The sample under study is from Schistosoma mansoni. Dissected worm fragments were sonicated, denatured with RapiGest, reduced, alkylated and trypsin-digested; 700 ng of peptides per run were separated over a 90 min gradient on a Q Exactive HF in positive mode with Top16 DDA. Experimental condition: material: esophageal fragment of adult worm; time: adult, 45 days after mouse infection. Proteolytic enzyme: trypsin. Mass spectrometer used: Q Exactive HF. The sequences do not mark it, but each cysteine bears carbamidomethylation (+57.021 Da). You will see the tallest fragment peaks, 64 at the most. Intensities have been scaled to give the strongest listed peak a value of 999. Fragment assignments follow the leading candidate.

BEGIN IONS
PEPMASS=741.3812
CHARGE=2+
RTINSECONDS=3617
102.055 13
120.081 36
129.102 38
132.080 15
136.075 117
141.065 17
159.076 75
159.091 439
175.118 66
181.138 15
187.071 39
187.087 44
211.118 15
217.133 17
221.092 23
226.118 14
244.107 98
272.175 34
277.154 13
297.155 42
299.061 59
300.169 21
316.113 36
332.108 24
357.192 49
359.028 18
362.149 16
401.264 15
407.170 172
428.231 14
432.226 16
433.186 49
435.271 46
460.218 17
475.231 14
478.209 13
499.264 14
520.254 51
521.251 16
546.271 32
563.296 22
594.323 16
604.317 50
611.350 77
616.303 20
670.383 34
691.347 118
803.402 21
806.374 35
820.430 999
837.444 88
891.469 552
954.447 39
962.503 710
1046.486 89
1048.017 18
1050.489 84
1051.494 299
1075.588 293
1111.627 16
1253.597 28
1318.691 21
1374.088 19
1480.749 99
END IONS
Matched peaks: y1+ +R (175.12) | y7+ (820.43) | y8+ +A (891.47) | y9+ +A (962.50) | y10+ +L (1075.59) | y12+ +GW (1318.69) | b2+ +YG (221.09) | b3+ +W (407.17) | b4+ +L (520.25) | y7-NH3+ (803.40) | PQ internal (226.12) | GW internal (244.11) | WL-CO internal (272.18) | APQ internal (297.16) | WL internal (300.17) | GWL internal (357.19) | GWLA internal (428.23) | PQAY internal (460.22) | imm Y (136.08) | imm W (159.09)
Putative IDs: {"YGWLAAPQAYVSR": 0.99}
Elemental formula: C70H100N18O18
Monoisotopic mass: 1480.7463 Da
Precursor mass error: +1.0 ppm
Intensity explained: 67%
Bonds covered: 7 of 12
Measured neutral mass: 1480.748 Da